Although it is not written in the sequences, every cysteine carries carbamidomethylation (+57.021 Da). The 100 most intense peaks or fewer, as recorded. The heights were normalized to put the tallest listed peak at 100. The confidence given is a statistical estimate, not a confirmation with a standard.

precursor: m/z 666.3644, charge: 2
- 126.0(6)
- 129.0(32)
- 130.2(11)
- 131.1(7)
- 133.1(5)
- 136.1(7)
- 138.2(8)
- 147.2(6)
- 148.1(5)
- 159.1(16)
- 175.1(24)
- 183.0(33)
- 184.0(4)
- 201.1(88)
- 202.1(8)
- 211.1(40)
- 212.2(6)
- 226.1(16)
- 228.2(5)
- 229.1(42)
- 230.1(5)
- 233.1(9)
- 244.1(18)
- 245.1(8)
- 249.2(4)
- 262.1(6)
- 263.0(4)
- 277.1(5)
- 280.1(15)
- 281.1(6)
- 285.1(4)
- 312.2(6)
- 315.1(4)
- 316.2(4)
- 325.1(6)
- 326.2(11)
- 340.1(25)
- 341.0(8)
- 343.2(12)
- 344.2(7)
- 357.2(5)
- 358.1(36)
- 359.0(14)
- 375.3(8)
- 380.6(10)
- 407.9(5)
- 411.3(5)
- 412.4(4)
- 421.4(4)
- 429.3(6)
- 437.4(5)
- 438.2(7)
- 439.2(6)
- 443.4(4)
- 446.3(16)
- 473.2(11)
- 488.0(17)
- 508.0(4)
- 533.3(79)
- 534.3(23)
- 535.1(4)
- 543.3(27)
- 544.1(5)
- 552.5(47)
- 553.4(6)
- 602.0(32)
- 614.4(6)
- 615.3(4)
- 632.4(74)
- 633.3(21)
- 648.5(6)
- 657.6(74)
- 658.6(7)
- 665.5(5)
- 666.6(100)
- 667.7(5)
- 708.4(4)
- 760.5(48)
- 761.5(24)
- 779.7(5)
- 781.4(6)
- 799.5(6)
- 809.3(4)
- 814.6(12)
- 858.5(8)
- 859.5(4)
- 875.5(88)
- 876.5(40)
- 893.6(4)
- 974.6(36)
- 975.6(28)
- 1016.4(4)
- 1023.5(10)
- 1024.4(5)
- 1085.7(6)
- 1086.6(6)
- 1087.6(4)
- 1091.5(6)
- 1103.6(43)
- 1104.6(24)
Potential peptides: {"EVEVDKVSALSR": "secure, 99%"}
PTMs: none
Precursor mass error: +3.8 ppm
Backbone bonds with an ion: 11 of 11
Protein match: Guanine nucleotide-binding protein subunit alpha (GNA14, A4L2Z4)
Residues: 111-122
Taxon: Sus scrofa
Measured neutral mass: 1330.714 Da
Fragment assignments: y1 175.1; a2 201.1; b2-18 211.1; b2 229.1; y2-18 244.1; y2 262.1; b3-18 340.1; y3-18 357.2; b3 358.1; y3 375.3; y8^2 438.2; y4 446.3; y9^2 488.0; y5 533.3; y5 13C 534.3; y10^2 552.5; y11^2 602.0; y6-18 614.4; y6 632.4; y6 13C 633.3; p-18^2 657.6; y7 760.5; y7 13C 761.5; b7-18 781.4; b7 799.5; y8 875.5; y8 13C 876.5; y9 974.6; y9 13C 975.6; y10-18 1085.7; y10 1103.6; y10 13C 1104.6

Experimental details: The sample under study is from Sus scrofa domesticus. Sample details: strain: Yorkshire; material: seminal plasma extracellular vesicles; extract: ultracentrifugation-isolated vesicles, urea lysis, FASP trypsin digest. Peptides were produced with trypsin as the protease. Instrument: Orbitrap Fusion (fragmentation by HCD). Low-resolution MS/MS; allow 0.5 m/z on fragment masses.